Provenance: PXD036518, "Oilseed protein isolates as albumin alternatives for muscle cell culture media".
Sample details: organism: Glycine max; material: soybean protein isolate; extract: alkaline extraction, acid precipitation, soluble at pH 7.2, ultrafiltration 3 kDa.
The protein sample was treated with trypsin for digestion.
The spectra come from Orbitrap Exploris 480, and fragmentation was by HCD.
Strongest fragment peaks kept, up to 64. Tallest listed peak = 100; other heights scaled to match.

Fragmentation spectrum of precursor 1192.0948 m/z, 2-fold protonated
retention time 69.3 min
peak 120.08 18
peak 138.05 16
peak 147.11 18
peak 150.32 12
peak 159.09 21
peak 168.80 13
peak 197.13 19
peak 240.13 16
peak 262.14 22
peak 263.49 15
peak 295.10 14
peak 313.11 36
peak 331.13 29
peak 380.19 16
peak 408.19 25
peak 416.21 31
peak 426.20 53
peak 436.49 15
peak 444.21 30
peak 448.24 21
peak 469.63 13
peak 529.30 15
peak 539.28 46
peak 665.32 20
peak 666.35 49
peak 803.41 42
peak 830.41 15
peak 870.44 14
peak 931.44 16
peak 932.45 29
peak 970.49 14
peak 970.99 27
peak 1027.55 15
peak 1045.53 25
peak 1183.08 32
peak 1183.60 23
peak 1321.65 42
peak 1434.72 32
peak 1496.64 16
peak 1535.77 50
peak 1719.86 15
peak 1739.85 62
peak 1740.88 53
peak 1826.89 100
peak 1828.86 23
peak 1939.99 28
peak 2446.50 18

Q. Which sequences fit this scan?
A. EGGSILSGFTLEFLEHAFSVDK (near certain, 99%)

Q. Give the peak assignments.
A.
  1826.89 y16
  1739.85 y15
  426.20 b5-H2O
  1535.77 y13
  666.35 y6
  539.28 b6-H2O
  803.41 y7
  1321.65 y11
  313.11 b4-H2O
  1434.72 y12
  1183.08 parent-H2O++
  416.21 a5
  444.21 b5
  932.45 y8
  331.13 b4
  1939.99 y17
  970.99 y17++ isotope
  1045.53 y9
  1183.60 parent-NH3++
  262.14 y2
  448.24 y4
  147.11 y1
  120.08 imm F
  380.19 LEH internal
  931.44 b10-H2O
  830.41 b9-H2O
  970.49 y17++
  870.44 y15++

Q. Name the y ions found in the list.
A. y1, y2, y4, y6, y7, y8, y9, y11, y12, y13, y15, y16 and y17.